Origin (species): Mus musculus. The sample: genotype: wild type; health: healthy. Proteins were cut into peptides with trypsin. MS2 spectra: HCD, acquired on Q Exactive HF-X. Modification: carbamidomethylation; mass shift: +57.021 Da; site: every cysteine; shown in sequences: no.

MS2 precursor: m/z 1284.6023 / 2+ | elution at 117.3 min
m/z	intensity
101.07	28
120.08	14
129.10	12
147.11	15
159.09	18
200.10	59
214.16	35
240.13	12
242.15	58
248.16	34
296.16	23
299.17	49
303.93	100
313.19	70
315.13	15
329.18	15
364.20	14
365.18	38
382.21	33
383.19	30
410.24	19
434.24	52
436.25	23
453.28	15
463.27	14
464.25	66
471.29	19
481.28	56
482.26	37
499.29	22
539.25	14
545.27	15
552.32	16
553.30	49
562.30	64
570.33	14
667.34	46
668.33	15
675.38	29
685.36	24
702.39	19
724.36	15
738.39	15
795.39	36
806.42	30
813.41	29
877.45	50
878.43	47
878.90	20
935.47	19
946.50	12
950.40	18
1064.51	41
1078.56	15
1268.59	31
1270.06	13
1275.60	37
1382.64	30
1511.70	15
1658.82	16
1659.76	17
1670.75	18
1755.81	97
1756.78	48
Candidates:
1. QLASVADQPFENGFEEMIQWTK (confidence 90%)
Modifications: none
Molecular formula: C115H170N28O37S
Precursor error: -4.0 ppm
Backbone bonds with an ion: 17 of 21
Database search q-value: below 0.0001
Protein: Small ribosomal subunit protein mS31 (Mrps31, Q61733)
Species: Mus musculus
Neutral mass: 2567.190 Da
Residues whose order the peaks leave open: Q1-L2, S4-V5, P9-F10, G13-F14
Marked peaks:
101.07  a1+
120.08  imm(F)
129.10  y1-H2O+
147.11  y1+
159.09  imm(W)
214.16  a2+
242.15  b2+
248.16  y2+
296.16  b3-NH3+
313.19  b3+
315.13  internal-ADQ
329.18  internal-ASVA
382.21  b4-H2O+
383.19  b4-NH3+
434.24  y3+
471.29  a5+
481.28  b5-H2O+
482.26  b5-NH3+
499.29  b5+
545.27  y4-NH3+
552.32  b6-H2O+
553.30  b6-NH3+
562.30  y4+
570.33  b6+
667.34  b7-H2O+
668.33  b7-NH3+
675.38  y5+
685.36  b7+
795.39  b8-H2O+
806.42  y6+
813.41  b8+
935.47  y7+
1064.51  y8+
1268.59  y10+
1275.60  prec-H2O++
1382.64  y11+
1511.70  y12+
1755.81  y14+